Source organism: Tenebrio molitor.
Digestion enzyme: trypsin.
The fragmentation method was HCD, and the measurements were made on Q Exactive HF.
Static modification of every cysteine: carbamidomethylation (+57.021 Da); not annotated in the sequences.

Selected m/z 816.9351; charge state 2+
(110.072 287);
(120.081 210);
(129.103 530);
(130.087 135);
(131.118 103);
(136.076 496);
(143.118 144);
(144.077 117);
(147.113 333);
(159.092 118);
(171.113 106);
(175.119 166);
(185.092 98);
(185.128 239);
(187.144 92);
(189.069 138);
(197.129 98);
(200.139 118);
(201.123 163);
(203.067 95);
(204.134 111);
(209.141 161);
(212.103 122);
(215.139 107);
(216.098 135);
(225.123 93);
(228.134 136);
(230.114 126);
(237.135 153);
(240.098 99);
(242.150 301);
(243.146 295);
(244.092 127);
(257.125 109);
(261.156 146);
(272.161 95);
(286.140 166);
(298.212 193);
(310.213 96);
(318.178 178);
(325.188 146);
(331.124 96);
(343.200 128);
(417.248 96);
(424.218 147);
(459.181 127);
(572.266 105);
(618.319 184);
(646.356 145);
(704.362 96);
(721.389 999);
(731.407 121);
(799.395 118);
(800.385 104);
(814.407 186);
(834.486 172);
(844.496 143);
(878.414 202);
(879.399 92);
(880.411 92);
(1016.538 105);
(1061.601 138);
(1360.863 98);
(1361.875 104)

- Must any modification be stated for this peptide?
  None.

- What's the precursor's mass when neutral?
  M = (m/z − 1.00728) × 2 = 1631.856 Da.

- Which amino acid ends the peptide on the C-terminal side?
  K, lysine.

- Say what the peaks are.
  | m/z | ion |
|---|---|
| 147.113 | y1 |
| 261.156 | y2 |
| 424.218 | y3 |
| 721.389 | y6 |
| 834.486 | y7 |
| 1061.601 | y9 |
| 203.067 | b2 |
| 331.124 | b3 |
| 459.181 | b4 |
| 572.266 | b5 |
| 799.395 | b7 |
| 129.103 | y1-H2O |
| 130.087 | y1-NH3 |
| 243.146 | y2-H2O |
| 704.362 | y6-NH3 |
| 136.076 | Y immonium |

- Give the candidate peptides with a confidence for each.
  1. SDQQLNLIPSLYNK (confidence 0.99)

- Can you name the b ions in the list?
  b2, b3, b4, b5 and b7.

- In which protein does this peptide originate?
  Signal transducing adapter molecule 1 (GEV33_007307, A0A8J6LB78), residues 83 to 96.

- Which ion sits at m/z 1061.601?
  m/z 1061.601: y9, the last 9 residues (NLIPSLYNK), charge 1+.

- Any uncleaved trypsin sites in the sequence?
  No site was missed.